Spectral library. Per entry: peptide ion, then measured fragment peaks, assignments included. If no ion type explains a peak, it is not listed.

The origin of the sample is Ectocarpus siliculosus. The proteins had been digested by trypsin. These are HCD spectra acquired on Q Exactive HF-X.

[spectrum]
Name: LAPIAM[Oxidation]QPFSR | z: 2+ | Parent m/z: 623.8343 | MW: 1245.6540
Peak	ProductMz	Abundance [%]	Ion
1	86.0971	51	imm. L/I
2	101.0715	4	imm. Q
3	120.0811	16	imm. F
4	157.1337	23	a2+
5	169.0973	6	internal AP
6	175.1192	15	y1+
7	183.1495	85	internal PI-CO
8	185.1287	15	b2+
9	211.1443	36	internal PI
10	262.1503	4	y2+
11	282.1815	21	b3+
12	429.2166	6	internal PIAM[Oxidation]
13	460.2193	4	internal IAM[Oxidation]Q
14	499.7752	17	y9-CH4SO++
15	506.2732	26	y4+
16	531.7742	100	y9++
17	557.2756	5	internal PIAM[Oxidation]Q
18	567.2913	6	y10++
19	634.3315	11	y5+
20	717.3699	7	y6-CH4SO+
21	781.3653	14	y6+
22	788.4051	25	y7-CH4SO+
23	852.4034	52	y7+
24	901.4945	5	y8-CH4SO+
25	965.4880	11	y8+
26	998.5408	8	y9-CH4SO+
27	1062.5370	10	y9+
ID confidence: 0.99